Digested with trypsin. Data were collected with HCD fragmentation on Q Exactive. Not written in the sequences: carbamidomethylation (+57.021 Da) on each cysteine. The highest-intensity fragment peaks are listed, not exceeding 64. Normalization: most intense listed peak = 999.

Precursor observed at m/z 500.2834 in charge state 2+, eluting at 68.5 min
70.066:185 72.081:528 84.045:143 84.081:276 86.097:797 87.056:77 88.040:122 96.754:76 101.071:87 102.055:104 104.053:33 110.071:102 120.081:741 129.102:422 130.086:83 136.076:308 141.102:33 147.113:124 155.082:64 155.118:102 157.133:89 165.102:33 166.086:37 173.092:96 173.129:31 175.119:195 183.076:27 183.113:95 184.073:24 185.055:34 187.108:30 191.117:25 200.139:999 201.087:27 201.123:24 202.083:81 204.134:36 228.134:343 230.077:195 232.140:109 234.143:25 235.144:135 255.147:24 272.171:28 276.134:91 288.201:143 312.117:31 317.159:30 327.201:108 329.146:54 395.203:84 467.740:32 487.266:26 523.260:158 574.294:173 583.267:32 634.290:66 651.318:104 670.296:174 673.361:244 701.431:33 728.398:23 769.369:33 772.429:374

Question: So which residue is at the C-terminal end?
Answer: R, arginine.

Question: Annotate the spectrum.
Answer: y1 +R 175.12; y2 +P 272.17; y4 +NT 487.27; y5 +S 574.29; y6 +V 673.36; y7 +V 772.43; b2 +NI 228.13; b3 +V 327.20; b7 728.40; y2-NH3 255.15; a1 87.06; a2 200.14; int. SN-H2O 184.07; int. VS 187.11; int. SN 202.08; immonium P 70.07; immonium V 72.08; immonium L/I 86.10

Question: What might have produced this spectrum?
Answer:
* NIVVSNTPR (99%)

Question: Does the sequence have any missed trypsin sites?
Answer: No site was missed.

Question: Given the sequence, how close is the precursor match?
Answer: Calc. m/z 500.2827, error +1.4 ppm.